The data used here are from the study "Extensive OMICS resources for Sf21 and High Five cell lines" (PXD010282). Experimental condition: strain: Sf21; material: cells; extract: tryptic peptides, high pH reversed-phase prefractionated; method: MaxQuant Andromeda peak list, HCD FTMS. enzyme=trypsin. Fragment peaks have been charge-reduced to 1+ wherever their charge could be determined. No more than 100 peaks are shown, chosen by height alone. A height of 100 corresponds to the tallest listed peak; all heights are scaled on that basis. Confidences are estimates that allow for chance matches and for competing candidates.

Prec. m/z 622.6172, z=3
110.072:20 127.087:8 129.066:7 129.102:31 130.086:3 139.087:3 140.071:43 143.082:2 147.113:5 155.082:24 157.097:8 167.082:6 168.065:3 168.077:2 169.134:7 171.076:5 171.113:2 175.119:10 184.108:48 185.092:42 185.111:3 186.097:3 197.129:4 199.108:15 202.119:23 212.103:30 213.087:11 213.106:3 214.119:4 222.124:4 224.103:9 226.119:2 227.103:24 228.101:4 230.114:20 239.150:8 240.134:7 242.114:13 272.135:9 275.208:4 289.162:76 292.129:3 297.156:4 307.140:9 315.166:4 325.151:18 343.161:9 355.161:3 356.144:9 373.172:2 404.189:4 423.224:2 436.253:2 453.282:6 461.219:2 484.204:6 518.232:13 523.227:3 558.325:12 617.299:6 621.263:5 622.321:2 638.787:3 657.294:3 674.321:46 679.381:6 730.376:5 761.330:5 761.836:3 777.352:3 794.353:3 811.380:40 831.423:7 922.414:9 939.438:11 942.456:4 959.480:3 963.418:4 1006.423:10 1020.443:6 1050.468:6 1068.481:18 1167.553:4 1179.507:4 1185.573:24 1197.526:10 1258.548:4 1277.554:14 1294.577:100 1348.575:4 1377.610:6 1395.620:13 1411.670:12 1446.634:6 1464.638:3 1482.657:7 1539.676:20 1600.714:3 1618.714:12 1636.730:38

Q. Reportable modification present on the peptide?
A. No, there is none to report.

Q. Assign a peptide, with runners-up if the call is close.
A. QTPGSTPEEQHGVNDNR
Probability correct: 0.99

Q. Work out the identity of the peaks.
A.
H immonium	110.072
internal PG-CO	127.087
internal GV-CO	129.102
internal PG	155.082
internal GV	157.097
internal TP-CO	171.113
y1	175.119
internal TP	199.108
a2	202.119
b2-H2O	212.103
b2-NH3	213.087
b2-H2O 13C	213.106
internal VN	214.119
internal PGS-H2O	224.103
internal PE	227.103
b2	230.114
internal PGS	242.114
y2-NH3	272.135
y2	289.162
internal TPGS	343.161
internal PEE	356.144
y3	404.189
y8-H2O²⁺	461.219
internal PEEQ	484.204
y4	518.232
y5	617.299
internal PEEQH	621.263
y11-H2O²⁺	638.787
y6-NH3	657.294
y6	674.321
y14-H2O²⁺	761.330
y14-H2O²⁺ 13C	761.836
y7-NH3	794.353
y7	811.380
y8-NH3	922.414
y8	939.438
y9-H2O	1050.468
y9	1068.481
y10-H2O	1179.507
y10	1197.526
y11-NH3	1277.554
y11	1294.577
y12-H2O	1377.610
y12	1395.620
y13-H2O	1464.638
y13	1482.657
y14	1539.676
y15-H2O	1618.714
y15	1636.730

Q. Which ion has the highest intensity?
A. The peak at m/z 1294.577 is the ion y11, which here means the last 11 residues (PEEQHGVNDNR), charge 1+.

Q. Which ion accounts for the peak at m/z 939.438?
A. m/z 939.438 is identified as y8, representing the last 8 residues (QHGVNDNR), charge 1+.

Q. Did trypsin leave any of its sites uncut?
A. None.

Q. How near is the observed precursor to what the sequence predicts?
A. Calculated m/z: 622.6173; error: -0.1 ppm.